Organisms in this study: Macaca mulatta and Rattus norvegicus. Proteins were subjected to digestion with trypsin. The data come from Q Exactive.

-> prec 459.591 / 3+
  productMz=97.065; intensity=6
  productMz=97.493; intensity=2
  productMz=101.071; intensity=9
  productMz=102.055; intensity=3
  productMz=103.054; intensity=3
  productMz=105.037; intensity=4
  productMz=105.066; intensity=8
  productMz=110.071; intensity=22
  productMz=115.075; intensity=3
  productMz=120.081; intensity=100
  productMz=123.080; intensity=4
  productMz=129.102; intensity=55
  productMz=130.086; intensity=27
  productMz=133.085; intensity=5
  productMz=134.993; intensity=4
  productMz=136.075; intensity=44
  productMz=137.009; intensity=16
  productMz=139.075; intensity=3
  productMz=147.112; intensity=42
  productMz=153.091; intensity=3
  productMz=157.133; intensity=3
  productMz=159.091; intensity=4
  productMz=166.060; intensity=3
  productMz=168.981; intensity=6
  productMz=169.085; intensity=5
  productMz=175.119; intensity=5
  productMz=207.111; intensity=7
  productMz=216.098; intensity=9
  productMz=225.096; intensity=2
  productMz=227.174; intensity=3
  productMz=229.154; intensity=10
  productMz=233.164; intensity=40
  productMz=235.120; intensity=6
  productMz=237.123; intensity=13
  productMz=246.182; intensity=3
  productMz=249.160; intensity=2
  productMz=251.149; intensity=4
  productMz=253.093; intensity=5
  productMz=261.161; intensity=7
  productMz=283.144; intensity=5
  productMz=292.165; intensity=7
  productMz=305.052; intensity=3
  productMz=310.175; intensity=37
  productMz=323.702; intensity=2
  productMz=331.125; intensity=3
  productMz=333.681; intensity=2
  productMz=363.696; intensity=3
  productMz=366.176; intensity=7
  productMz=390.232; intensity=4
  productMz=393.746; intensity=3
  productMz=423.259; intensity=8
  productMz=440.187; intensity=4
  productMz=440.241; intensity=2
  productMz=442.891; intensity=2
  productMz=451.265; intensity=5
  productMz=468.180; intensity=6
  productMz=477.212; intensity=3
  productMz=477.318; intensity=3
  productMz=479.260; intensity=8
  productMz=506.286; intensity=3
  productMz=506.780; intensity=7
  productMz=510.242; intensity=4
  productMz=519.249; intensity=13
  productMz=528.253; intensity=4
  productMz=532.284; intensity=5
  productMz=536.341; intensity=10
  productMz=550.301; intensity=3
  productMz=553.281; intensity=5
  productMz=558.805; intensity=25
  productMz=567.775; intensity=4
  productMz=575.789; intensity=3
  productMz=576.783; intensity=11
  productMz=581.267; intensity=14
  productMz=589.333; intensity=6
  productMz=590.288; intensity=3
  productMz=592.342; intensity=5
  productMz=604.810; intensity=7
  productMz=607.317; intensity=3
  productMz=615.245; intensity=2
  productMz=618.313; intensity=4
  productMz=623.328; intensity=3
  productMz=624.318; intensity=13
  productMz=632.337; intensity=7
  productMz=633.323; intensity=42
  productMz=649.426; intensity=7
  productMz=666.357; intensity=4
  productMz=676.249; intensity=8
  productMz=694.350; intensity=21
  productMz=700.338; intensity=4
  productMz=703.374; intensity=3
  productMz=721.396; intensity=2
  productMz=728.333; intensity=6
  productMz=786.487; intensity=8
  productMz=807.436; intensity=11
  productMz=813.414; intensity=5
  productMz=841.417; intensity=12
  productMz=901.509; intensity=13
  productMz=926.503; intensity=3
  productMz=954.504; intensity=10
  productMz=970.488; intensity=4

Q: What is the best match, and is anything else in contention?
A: LFSQDHLLIYK
Confidence in the match: 0.99

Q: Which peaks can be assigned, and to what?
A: imm. Q = 101.071, imm. H = 110.071, imm. F = 120.081, y1-H2O+ = 129.102, y1-NH3+ = 130.086, imm. Y = 136.075, y1+ = 147.112, internal SQ = 216.098, internal DH-CO = 225.096, internal LL = 227.174, a2+ = 233.164, internal HL = 251.149, internal DH = 253.093, b2+ = 261.161, y2-H2O+ = 292.165, y2+ = 310.175, internal SQD = 331.125, internal DHL = 366.176, y6++ = 393.746, y3+ = 423.259, internal SQDH = 468.180, internal HLLI = 477.318, internal DHLL = 479.260, y8-H2O++ = 506.286, y8-NH3++ = 506.780, y4+ = 536.341, y9++ = 558.805, b10-NH3++ = 607.317, y10-H2O++ = 623.328, y10++ = 632.337, y5+ = 649.426, a6+ = 700.338, b6+ = 728.333, y6+ = 786.487, b7+ = 841.417, y7+ = 901.509, a8+ = 926.503, b8+ = 954.504

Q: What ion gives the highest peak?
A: Ion imm. F is the peak at m/z 120.081: the immonium ion of phenylalanine.